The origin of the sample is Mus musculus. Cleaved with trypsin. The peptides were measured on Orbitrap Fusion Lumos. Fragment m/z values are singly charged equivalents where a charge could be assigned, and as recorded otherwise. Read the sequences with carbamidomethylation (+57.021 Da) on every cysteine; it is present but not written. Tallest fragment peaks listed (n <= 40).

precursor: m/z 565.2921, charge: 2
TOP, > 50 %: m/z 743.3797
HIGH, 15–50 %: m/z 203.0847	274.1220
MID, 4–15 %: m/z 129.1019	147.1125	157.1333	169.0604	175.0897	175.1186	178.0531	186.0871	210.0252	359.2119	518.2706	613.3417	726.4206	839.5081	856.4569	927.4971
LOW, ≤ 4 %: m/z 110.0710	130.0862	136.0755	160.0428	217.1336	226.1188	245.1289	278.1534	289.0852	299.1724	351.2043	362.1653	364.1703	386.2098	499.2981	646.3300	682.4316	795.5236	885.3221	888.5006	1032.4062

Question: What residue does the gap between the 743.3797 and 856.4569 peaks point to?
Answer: A difference of 113.0772 is observed; it matches leucine or isoleucine (L/I), residue mass 113.0841.

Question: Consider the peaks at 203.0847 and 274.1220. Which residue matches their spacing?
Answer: The separation is 71.0373, consistent with alanine (A) at residue mass 71.0371.

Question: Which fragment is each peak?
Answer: 175.1186 is y1, 518.2706 is y4, 646.3300 is y5, 743.3797 is y6, 856.4569 is y7, 927.4971 is y8, 203.0847 is b2, 274.1220 is b3, 175.0897 is a2, 226.1188 is int. PQ

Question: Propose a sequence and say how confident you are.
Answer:
- MAAIPQTQNR (prob. 0.99)

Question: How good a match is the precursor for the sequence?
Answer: Referenced to the computed m/z of 565.2928, the error is -1.2 ppm.

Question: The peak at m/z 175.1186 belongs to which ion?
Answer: m/z 175.1186: y1, the last residue (R), charge 1+.

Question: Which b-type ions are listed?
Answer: b2 and b3.